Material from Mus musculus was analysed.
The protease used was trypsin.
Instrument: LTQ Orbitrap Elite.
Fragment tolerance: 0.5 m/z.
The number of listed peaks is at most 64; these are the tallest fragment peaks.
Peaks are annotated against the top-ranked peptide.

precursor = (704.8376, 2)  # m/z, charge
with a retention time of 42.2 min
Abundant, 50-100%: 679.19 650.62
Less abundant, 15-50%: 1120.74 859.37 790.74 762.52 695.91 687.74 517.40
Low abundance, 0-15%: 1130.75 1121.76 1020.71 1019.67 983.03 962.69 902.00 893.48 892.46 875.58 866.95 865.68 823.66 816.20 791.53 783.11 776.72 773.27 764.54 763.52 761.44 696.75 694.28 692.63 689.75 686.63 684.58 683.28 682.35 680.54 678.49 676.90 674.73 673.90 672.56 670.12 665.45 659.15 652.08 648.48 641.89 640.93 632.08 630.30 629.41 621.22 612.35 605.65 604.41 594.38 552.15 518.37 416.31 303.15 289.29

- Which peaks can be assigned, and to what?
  [(303.15, "y2 +QR"), (416.31, "y3 +L"), (517.40, "y4 +T"), (648.48, "y5 +M"), (762.52, "y6 +N"), (875.58, "y7 +L"), (962.69, "y8 +S"), (1019.67, "y9 +G"), (1120.74, "y10 +T"), (640.93, "y11²⁺ +C(cam)"), (289.29, "b2 +(cam)-AC(cam)"), (761.44, "b7"), (892.46, "b8 +M"), (629.41, "b6-H2O"), (695.91, "prec-H2O²⁺"), (518.37, "y4+i"), (763.52, "y6+i"), (893.48, "b8+i"), (1020.71, "y9+i"), (1121.76, "y10+i")]

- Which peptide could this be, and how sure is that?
    (cam)-AC(cam)TGSLNMTLQR - 0.85

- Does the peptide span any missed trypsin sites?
  None present.

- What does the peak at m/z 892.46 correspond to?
  m/z 892.46 is b8: the first 8 residues (ACTGSLNM), charge 1+.